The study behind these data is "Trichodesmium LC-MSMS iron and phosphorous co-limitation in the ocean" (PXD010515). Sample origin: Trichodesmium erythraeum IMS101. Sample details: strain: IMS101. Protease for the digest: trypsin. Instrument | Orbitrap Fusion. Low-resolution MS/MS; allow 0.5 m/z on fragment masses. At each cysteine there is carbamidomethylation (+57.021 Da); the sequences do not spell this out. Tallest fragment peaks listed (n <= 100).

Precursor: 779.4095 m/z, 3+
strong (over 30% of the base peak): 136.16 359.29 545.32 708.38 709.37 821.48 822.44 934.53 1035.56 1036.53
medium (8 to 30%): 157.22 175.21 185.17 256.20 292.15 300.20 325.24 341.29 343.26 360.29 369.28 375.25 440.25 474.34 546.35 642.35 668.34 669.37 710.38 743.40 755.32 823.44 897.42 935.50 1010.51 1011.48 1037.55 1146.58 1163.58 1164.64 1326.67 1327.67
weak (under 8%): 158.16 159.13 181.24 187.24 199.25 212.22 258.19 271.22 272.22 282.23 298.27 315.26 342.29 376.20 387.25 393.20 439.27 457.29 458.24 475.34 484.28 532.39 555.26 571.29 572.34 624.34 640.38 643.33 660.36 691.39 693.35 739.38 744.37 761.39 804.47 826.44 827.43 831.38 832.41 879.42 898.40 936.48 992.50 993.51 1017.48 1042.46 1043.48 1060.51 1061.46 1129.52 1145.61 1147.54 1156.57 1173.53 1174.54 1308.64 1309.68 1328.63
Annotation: 175.21 y1 | 359.29 y3 | 474.34 y4 | 545.32 y5 | 708.38 y6 | 821.48 y7 | 934.53 y8 | 1035.56 y9 | 1163.58 y10 | 1326.67 y11 | 185.17 b2 | 256.20 b3 | 343.26 b4 | 440.25 b5 | 642.35 b7 | 739.38 b8 | 897.42 b10 | 1010.51 b11 | 1173.53 b12 | 271.22 y2-NH3 | 341.29 y3-H2O | 457.29 y4-NH3 | 691.39 y6-NH3 | 804.47 y7-NH3 | 1146.58 y10-NH3 | 1309.68 y11-NH3 | 325.24 b4-H2O | 624.34 b7-H2O | 879.42 b10-H2O | 992.50 b11-H2O | 315.26 a4 | 157.22 a2 or y1-H2O | 136.16 Imm-Y | 360.29 y3 13C | 475.34 y4 13C | 546.35 y5 13C | 643.33 b7 13C | 709.37 y6 13C | 822.44 y7 13C | 898.40 b10 13C | 935.50 y8 13C | 1011.48 b11 13C | 1147.54 y10-NH3 13C | 1164.64 y10 13C | 1174.54 b12 13C
Proposed sequence: AIASPSDPTGIYQTLLYADALR
Match probability: 99%
Mods: none | Formula: C105H166N26O34 | Precursor error: +0.3 ppm | Explained intensity: 69% | Source protein: Transketolase, central region (Tery_4645, Q10VV8) | Protein positions: 43-64 | Measured neutral mass: 2335.207 Da | Residues the ladder does not order: A1-I2, S6-D7, T9-G10, A20-L21